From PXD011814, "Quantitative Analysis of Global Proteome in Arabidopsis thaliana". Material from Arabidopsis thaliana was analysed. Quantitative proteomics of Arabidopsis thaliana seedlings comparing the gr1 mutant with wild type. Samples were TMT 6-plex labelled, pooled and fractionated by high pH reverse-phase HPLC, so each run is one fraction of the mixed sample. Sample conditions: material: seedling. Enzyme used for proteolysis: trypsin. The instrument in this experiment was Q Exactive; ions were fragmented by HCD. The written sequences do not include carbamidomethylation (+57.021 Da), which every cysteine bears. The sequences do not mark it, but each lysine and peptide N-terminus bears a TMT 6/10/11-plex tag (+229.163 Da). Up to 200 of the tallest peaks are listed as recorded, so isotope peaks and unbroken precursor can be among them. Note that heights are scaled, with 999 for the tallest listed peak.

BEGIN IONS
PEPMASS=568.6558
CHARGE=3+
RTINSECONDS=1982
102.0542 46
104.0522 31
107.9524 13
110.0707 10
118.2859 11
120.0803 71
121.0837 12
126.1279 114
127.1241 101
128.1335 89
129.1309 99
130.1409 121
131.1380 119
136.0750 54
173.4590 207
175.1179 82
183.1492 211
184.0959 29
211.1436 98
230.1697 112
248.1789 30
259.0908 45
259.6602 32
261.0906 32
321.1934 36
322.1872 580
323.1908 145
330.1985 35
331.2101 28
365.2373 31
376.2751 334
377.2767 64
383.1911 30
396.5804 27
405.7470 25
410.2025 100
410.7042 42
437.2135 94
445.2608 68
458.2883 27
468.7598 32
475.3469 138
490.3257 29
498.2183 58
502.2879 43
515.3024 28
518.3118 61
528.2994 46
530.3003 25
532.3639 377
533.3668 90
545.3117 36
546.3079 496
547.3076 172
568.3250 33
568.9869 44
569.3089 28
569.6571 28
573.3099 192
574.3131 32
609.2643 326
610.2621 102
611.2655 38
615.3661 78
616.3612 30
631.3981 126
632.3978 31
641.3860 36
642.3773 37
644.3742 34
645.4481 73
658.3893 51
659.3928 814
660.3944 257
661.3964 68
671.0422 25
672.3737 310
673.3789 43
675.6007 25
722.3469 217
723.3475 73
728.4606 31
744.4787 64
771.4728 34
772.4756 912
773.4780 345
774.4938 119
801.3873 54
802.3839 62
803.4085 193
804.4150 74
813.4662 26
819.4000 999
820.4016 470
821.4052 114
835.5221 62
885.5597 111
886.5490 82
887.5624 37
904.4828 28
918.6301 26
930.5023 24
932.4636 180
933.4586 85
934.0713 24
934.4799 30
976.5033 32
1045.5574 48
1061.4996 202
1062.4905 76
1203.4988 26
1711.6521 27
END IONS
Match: TNTLLIPLGDDFR
Certainty: secure, 99%
Mods: only the fixed ones
Formula: C74[13C]4H127N18[15N]O23
Mass error: -0.1 ppm
Intensity explained: 65%
Bonds covered: 10 of 12
Residues whose order the peaks leave open: T1-N2, G9-D10
Assignments: y7 at 819.4000, b5 at 772.4756, b4 at 659.3928, y2 at 322.1872, b3 at 546.3079, y7+i at 820.4016, b5+i at 773.4780, y5 at 609.2643, b4+i at 660.3944, y6 at 722.3469, int(IP-28) at 183.1492, b3+i at 547.3076, y2+i at 323.1908, a4 at 631.3981, reporter ion at 130.1409, reporter ion at 131.1380, y7+2i at 821.4052, reporter ion at 126.1279, intact tag at 230.1697, b6 at 885.5597, y5+i at 610.2621, reporter ion at 127.1241, y7^2 at 410.2025, reporter ion at 129.1309, int(IP) at 211.1436, y3 at 437.2135, reporter ion at 128.1335, y1 at 175.1179, y6+i at 723.3475, F immonium at 120.0803, b2 at 445.2608, b4+2i at 661.3964, a5 at 744.4787, a3 at 518.3118, int(PLGDD) at 498.2183, y7-18 at 801.3873, y9 at 1045.5574, b3-18 at 528.2994, y7^2+i at 410.7042, y5+2i at 611.2655, b4-18 at 641.3860, a4+i at 632.3978, int(PLGD) at 383.1911, F immonium+i at 121.0837